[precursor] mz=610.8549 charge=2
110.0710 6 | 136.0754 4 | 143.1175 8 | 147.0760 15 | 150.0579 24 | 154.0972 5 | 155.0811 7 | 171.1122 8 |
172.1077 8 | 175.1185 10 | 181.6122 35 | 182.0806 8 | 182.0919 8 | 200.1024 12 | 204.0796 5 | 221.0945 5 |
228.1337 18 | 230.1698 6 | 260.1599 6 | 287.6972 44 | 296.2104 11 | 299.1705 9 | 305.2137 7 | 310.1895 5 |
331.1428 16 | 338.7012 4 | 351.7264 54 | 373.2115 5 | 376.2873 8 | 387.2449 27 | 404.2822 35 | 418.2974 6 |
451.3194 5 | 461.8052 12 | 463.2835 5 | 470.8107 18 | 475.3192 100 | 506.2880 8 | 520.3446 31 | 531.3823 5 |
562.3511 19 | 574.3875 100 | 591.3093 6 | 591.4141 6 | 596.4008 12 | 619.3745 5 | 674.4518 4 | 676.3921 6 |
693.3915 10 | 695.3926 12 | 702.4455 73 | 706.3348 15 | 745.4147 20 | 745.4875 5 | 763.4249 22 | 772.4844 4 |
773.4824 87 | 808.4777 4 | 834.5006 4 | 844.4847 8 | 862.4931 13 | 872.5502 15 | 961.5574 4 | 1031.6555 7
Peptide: [+304.2071]-VAVQAVQAM
Posterior probability: 99%
Alternatives: -
Calculated monoisotopic mass: 1219.6919 Da | Mass error: +2.7 ppm | Explained intensity: 51% | Bonds covered: 8 of 8 | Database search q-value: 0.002 | Protein match: Guanylate kinase (GUK1, Q16774) | Location: 86-94 | Protein's organism: Homo sapiens | Observed mass: 1219.695 Da | Stretches of unproven order: none
Labelled peaks:
ion	m/z
int AV-CO	143.1175
y1	150.0579
int AV	171.1122
int QA-CO	172.1077
int QA	200.1024
y2	221.0945
int VQ	228.1337
int AVQ	299.1705
intact tag	305.2137
y3-H2O	331.1428
a1	376.2873
b1	404.2822
b2	475.3192
b3	574.3875
a4	674.4518
b4	702.4455
a5	745.4875
b5	773.4824
b6	872.5502

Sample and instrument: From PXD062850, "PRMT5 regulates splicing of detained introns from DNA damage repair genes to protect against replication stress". Species sampled: Homo sapiens. Sample details: material: Merkel cell carcinoma cells. The digesting enzyme was trypsin. Fragmentation: HCD; instrument: Orbitrap Eclipse.